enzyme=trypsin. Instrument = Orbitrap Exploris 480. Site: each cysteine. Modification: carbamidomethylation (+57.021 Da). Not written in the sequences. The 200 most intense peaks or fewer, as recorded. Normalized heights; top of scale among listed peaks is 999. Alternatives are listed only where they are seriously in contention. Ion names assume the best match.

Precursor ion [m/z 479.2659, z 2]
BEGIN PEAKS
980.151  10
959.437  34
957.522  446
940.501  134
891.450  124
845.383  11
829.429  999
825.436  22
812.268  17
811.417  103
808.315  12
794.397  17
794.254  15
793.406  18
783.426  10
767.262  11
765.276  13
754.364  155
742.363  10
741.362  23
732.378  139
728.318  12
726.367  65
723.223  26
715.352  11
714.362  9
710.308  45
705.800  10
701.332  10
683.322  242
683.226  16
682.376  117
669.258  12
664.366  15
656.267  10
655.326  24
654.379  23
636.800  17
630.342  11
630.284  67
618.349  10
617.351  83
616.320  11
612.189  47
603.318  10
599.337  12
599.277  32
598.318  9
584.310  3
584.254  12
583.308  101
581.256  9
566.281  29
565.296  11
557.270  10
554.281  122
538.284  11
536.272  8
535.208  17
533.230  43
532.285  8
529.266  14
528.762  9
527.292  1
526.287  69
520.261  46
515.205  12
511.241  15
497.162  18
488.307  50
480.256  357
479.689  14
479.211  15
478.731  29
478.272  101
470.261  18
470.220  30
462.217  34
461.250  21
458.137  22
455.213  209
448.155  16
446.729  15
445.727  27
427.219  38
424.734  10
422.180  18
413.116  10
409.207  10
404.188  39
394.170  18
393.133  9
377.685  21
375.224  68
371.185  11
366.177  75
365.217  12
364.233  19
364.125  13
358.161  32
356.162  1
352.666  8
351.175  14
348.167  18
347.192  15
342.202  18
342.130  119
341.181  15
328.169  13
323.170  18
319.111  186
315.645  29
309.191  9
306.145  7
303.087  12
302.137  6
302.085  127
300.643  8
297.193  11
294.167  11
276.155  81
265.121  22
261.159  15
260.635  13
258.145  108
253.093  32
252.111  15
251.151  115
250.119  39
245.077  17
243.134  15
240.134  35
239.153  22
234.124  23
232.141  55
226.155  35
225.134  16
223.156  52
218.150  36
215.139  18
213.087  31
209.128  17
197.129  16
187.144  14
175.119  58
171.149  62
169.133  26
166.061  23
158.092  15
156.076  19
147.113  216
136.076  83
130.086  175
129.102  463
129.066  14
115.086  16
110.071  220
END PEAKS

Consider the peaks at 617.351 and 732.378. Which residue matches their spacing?
The interval measures 115.027 and matches aspartate (D), residue mass 115.027.

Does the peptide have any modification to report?
No reportable modification.

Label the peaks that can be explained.
ion	m/z
y1	147.113
y2	276.155
y3	375.224
y4	488.307
y5	617.351
y6	732.378
y7	829.429
b2	226.155
b3	341.181
b4	470.220
b5	583.308
b6	682.376
b7	811.417
y1-H2O	129.102
y1-NH3	130.086
y2-H2O	258.145
y5-H2O	599.337
y6-H2O	714.362
y6-NH3	715.352
b2-NH3	209.128
b3-H2O	323.170
b5-H2O	565.296
b5-NH3	566.281
b6-H2O	664.366
b7-H2O	793.406
b7-NH3	794.397
a6	654.379
a7	783.426
p-H2O++	470.261
p	957.522
internal PDE	342.130
internal ELV	342.202
internal DEL	358.161
internal PDEL	455.213
internal PDELV	554.281
internal PDELVE	683.322
b5 iso1	584.310
y5 iso1	618.349

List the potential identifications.
KPDELVEK, 0.99

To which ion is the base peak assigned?
m/z 829.429 is labelled y7, which refers to the last 7 residues (PDELVEK), charge 1+.

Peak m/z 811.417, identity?
m/z 811.417 is assigned as b7, that is, the first 7 residues (KPDELVE), charge 1+.